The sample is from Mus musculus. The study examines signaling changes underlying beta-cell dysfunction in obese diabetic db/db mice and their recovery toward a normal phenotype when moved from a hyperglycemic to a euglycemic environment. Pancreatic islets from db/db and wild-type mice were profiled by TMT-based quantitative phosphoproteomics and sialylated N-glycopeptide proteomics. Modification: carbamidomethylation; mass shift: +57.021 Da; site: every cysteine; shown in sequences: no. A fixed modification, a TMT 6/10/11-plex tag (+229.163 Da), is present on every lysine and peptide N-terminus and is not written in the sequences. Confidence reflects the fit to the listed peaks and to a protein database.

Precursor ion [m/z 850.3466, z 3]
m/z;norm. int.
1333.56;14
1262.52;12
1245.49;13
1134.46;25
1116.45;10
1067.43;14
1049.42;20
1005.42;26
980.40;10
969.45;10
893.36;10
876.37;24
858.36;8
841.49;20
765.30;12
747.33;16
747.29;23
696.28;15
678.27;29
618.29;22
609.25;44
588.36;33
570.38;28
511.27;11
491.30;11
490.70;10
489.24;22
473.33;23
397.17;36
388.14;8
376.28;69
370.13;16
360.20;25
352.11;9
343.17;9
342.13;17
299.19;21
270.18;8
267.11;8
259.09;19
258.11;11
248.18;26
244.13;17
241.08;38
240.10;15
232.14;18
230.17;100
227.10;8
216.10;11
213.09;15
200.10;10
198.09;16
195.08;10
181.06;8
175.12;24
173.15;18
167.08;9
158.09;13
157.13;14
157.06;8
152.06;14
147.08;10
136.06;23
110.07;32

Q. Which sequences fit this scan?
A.
* S(+79.97)PDSSQSSMAQEEEEEEQGR | 0.99

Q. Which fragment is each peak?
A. {"175.12": "y(1)", "232.14": "y(2)", "360.20": "y(3)", "489.24": "y(4)", "618.29": "y(5)", "747.33": "y(6)", "876.37": "y(7)", "1005.42": "y(8)", "1134.46": "y(9)", "1262.52": "y(10)", "1333.56": "y(11)", "397.17": "b(1)", "609.25": "b(3)", "696.28": "b(4)", "158.09": "y(1)-NH3", "343.17": "y(3)-NH3", "858.36": "y(7)-H2O", "1116.45": "y(9)-H2O", "1245.49": "y(10)-NH3", "511.27": "b(3)-H3PO4", "678.27": "b(4)-H2O", "765.30": "b(5)-H2O", "893.36": "b(6)-H2O", "980.40": "b(7)-H2O", "1067.43": "b(8)-H2O", "370.13": "internal-EEE-H2O", "388.14": "internal-EEE", "230.17": "intact tag"}

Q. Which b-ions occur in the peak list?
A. b1, b3 and b4.

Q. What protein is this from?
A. DNA damage-inducible transcript 3 protein (Ddit3, P35639), residues 81 to 100.